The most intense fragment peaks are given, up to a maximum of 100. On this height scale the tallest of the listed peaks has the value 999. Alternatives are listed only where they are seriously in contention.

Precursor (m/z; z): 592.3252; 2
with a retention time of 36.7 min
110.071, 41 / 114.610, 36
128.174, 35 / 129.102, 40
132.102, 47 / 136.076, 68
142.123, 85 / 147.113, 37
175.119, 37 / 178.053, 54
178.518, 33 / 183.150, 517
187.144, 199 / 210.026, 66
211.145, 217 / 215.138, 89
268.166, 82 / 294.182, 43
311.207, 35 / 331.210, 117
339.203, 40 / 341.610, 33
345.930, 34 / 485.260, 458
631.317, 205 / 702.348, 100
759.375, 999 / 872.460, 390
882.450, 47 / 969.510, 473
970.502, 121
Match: ITPLGAGQDVGR - high, 99%
Elemental formula: C50H86N16O17
Mass error: +0.1 ppm
Order not shown by the fragments: I1-T2, G7-D9, V10-G11
Fragment ions: 175.12 [y1+], 331.21 [y3+], 631.32 [y6+], 702.35 [y7+], 759.38 [y8+], 872.46 [y9+], 969.51 [y10+], 485.26 [y10++], 215.14 [b2+], 294.18 [b3-H2O+], 187.14 [a2+], 183.15 [int(PL-CO)], 211.15 [int(PL)], 268.17 [int(PLG)], 339.20 [int(PLGA)]

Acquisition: Protease used: trypsin. These are HCD spectra acquired on Q Exactive.